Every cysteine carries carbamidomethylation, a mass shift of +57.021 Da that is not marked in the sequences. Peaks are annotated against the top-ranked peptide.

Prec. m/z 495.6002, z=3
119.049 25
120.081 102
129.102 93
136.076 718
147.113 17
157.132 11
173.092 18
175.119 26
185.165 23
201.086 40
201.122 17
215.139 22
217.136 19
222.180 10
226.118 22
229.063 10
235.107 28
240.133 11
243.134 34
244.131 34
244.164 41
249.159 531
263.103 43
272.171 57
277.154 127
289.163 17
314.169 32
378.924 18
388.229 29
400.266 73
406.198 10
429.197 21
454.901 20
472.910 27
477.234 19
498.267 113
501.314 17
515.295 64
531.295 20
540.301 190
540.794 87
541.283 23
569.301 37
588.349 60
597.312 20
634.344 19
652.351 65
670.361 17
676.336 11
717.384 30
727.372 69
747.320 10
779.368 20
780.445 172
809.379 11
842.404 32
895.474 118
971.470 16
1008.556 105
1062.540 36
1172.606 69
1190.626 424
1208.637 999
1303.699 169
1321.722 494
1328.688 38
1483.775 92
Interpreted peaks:
- 129.102: y1-H2O+
- 136.076: immonium Y
- 147.113: y1+
- 173.092: int EA-CO
- 201.086: int EA
- 215.139: int LE-CO
- 243.134: int LE
- 244.131: int DK
- 244.164: y2+
- 249.159: a2+
- 277.154: b2+
- 314.169: int LEA
- 400.266: y3+
- 406.198: b3+
- 429.197: int EALD
- 477.234: b4+
- 498.267: y4-NH3+
- 515.295: y4+
- 531.295: y9-H2O++
- 540.301: y9++
- 634.344: y5-H2O+
- 652.351: y5+
- 780.445: y6+
- 895.474: y7+
- 1008.556: y8+
- 1190.626: y10-H2O+
- 1208.637: y10+
- 1303.699: y11-H2O+
- 1321.722: y11+
Best candidate: YLEALDKHDRPK
Confidence: high
Monoisotopic mass: 1483.7783 Da; Matched intensity: 80%; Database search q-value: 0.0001; Observed mass: 1483.779 Da; Stretches of unproven order: none

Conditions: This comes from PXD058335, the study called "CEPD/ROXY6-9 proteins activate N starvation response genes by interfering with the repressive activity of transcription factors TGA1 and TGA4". Taxonomy: Arabidopsis thaliana. Sample conditions: strain: Col-0; material: root; treatment: biotin 150 µM, 1 h; extract: streptavidin pull-down of biotinylated proteins. The peptides come from proteins digested with trypsin. Spectra were acquired on Q Exactive HF. The software merged each recognised isotope cluster into one peak at charge 1.